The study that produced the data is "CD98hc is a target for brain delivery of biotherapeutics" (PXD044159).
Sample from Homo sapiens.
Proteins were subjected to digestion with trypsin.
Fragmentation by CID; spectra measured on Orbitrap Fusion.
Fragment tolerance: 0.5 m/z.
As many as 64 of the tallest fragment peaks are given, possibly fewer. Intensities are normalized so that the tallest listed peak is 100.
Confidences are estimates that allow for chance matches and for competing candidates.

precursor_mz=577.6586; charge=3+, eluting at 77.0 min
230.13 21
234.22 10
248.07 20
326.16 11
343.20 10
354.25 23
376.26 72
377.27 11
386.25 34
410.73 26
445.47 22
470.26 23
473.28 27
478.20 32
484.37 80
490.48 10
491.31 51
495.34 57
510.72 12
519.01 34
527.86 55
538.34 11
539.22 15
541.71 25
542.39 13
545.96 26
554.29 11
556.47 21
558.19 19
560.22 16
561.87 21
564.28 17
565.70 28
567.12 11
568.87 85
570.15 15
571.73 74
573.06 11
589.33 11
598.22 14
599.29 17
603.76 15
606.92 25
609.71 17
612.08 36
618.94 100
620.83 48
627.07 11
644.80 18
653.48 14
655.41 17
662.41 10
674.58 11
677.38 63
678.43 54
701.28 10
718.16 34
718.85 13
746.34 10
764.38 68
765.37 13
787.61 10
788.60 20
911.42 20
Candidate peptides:
1) HK(tmt)PDLFSWDK(tmt)	0.99
Theoretical neutral mass: 1729.9557 Da
Intensity explained: 45%
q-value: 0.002
Source protein: Utrophin (UTRN, P46939)
Organism: Homo sapiens
Measured neutral mass: 1729.954 Da
Order taken from the database: H1-K2, P3-D4
Labelled peaks:
b4^2+: 354.25
y1: 376.26
y1 13C: 377.27
b5^2+: 410.73
y2-H2O: 473.28
b6^2+: 484.37
y2: 491.31
b2: 495.34
b7^2+: 527.86
precursor-H2O^3+: 571.73
y8^2+: 618.94
b8^2+: 620.83
y3: 677.38
y4: 764.38
y4 13C: 765.37
y5: 911.42